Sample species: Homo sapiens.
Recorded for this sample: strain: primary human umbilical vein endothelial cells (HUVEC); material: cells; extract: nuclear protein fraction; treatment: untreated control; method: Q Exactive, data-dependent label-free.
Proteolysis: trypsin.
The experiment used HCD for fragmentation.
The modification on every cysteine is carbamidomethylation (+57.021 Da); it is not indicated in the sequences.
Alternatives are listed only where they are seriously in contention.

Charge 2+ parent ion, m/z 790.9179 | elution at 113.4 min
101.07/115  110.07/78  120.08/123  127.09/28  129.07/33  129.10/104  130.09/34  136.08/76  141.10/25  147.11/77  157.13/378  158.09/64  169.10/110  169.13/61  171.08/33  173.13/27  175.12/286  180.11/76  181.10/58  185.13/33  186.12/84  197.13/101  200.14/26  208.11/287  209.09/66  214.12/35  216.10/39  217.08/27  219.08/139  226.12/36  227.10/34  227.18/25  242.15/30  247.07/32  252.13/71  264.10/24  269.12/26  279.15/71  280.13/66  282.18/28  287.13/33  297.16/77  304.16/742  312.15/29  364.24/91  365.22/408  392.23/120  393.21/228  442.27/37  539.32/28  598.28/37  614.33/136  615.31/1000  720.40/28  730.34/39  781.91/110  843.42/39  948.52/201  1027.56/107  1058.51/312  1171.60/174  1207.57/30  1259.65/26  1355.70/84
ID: QPAIISQLDPVN[Deamidated]ER
Confidence in the match: confident
Modified residues: deamidation on N12
Source protein: ATP-dependent RNA helicase A (DHX9, Q08211)
Order not shown by the fragments: Q1-P2, S6-Q7, P10-N12
Ions assigned:
mz,ion
175.12,y1
304.16,y2
615.31,y5
730.34,y6
843.42,y7
1058.51,y9
1171.60,y10
226.12,b2
297.16,b3
158.09,y1-NH3
287.13,y2-NH3
598.28,y5-NH3
208.11,b2-H2O
209.09,b2-NH3
279.15,b3-H2O
280.13,b3-NH3
392.23,b4-H2O
393.21,b4-NH3
720.40,b7-H2O
948.52,b9-H2O
101.07,a1
781.91,p-H2O++
141.10,PA-CO internal
157.13,AI-CO internal
169.10,PA internal
169.13,PV-CO internal
185.13,AI internal
197.13,PV internal
216.10,SQ internal
227.18,II internal
242.15,QL internal
282.18,PAI internal
312.15,DPV internal
442.27,IISQ internal